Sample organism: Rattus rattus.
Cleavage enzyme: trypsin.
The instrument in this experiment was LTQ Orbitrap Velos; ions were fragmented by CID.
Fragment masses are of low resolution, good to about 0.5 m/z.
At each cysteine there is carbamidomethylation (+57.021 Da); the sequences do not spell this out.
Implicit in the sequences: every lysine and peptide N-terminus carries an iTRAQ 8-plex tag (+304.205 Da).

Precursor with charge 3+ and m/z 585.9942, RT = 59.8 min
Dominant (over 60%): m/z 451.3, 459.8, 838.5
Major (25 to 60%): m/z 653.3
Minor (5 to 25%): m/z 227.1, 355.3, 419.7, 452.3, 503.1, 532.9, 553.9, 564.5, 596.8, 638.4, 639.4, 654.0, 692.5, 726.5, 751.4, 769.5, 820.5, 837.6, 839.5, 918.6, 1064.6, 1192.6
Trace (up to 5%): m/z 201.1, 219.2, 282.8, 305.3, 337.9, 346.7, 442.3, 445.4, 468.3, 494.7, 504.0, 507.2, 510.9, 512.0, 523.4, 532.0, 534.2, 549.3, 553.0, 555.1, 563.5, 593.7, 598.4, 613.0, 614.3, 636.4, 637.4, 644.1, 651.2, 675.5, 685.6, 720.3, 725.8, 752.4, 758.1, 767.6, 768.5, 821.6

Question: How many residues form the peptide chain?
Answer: 9 residues in total.

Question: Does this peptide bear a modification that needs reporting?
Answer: Yes, the peptide bears dioxidation on W1.

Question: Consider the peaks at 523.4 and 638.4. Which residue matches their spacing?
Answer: Here the gap is 115.0, a match for aspartate (D) with its residue mass of 115.0.

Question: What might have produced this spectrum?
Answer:
  W(diox)DLSPEQIK (90%)

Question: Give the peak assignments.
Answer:
282.8  y2++
451.3  y1
452.3  y1 13C
459.8  y5++
468.3  b5++
503.1  y6++
523.4  b1
532.9  b6++
564.5  y2
596.8  b7++
638.4  b2
653.3  b8++
675.5  y3-NH3
692.5  y3
751.4  b3
752.4  b3 13C
820.5  b4-H2O
838.5  b4
839.5  b4 13C
918.6  y5
1064.6  b6
1192.6  b7

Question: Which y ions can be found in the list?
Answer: y1, y2, y3, y5 and y6.

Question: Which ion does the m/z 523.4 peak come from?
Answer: m/z 523.4 is due to b1, that is, the first residue (W), charge 1+.

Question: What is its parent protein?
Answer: Neurolysin, mitochondrial (Nln, P42676, Rattus norvegicus), residues 50 to 58.